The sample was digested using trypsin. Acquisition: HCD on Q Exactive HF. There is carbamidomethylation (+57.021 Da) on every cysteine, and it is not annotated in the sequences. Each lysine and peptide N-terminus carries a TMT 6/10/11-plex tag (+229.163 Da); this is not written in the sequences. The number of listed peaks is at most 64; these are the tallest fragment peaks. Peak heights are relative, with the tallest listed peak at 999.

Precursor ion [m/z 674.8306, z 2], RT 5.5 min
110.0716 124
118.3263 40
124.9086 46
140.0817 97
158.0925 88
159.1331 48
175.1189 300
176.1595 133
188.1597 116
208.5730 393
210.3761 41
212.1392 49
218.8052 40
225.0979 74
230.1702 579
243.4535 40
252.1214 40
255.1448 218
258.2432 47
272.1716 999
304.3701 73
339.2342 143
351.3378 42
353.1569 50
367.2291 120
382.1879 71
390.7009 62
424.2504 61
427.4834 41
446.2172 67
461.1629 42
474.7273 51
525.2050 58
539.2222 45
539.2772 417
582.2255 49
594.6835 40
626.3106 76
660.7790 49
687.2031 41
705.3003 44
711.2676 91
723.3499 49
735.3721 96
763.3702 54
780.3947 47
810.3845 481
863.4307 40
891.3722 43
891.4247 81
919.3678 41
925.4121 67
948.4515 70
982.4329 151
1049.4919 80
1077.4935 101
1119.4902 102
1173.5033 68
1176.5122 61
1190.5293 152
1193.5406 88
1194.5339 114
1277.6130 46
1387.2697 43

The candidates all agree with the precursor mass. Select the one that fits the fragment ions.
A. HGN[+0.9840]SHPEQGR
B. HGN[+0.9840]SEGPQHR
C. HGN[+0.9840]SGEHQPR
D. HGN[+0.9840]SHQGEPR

Selected: D, HGN[+0.9840]SHQGEPR. Count the b and y ions that match: 11 for A, 9 for B, 11 for C and 17 for D.

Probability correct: 99%
Marked peaks: 110.07 (Imm-H); 158.09 (y1-NH3); 175.12 (y1); 225.10 (internal SH); 230.17 (whole tag); 255.14 (y2-NH3); 272.17 (y2); 339.23 (a1); 353.16 (internal SHQ); 367.23 (b1); 382.19 (b5++); 424.25 (b2); 446.22 (b6++); 474.73 (b7++); 539.28 (b3); 626.31 (b4); 723.35 (y6); 735.37 (a5); 763.37 (b5); 810.38 (y7); 863.43 (a6); 891.42 (b6); 925.41 (y8); 948.45 (b7); 982.43 (y9); 1049.49 (a8); 1077.49 (b8)